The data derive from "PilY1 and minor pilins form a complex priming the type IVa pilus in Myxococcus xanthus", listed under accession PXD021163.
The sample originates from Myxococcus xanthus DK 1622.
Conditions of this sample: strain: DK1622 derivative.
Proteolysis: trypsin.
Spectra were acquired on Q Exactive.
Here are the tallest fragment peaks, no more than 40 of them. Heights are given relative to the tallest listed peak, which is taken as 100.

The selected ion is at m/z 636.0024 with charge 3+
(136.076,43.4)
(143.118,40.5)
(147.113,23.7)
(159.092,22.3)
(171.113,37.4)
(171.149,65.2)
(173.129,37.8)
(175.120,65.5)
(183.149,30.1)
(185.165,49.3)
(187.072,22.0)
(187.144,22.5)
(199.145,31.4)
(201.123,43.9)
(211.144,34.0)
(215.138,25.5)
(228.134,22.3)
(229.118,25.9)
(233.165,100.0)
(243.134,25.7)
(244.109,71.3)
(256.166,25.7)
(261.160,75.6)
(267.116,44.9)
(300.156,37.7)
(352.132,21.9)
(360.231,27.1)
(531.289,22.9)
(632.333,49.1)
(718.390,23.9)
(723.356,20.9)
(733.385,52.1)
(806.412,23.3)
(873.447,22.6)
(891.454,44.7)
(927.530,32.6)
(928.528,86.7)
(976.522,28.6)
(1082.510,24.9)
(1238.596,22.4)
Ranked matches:
1) FIVLEGLDGAGTTTQVER 0.90
Precursor error: +0.5 ppm
Neutral mass: 1904.985 Da
Order taken from the database: F1-I2, L4-A10, G11-T12, Q15-E17
Identified fragments:
(136.076,43.4) ?
(143.118,40.5) ?
(147.113,23.7) ?
(159.092,22.3) ?
(171.113,37.4) ?
(171.149,65.2) ?
(173.129,37.8) ?
(175.120,65.5) y1
(183.149,30.1) ?
(185.165,49.3) ?
(187.072,22.0) ?
(187.144,22.5) ?
(199.145,31.4) ?
(201.123,43.9) ?
(211.144,34.0) ?
(215.138,25.5) ?
(228.134,22.3) ?
(229.118,25.9) ?
(233.165,100.0) a2
(243.134,25.7) ?
(244.109,71.3) ?
(256.166,25.7) ?
(261.160,75.6) b2
(267.116,44.9) ?
(300.156,37.7) internal LEG
(352.132,21.9) ?
(360.231,27.1) b3
(531.289,22.9) y4
(632.333,49.1) y5
(718.390,23.9) ?
(723.356,20.9) ?
(733.385,52.1) y6
(806.412,23.3) ?
(873.447,22.6) y8-H2O
(891.454,44.7) y8
(927.530,32.6) ?
(928.528,86.7) ?
(976.522,28.6) ?
(1082.510,24.9) ?
(1238.596,22.4) ?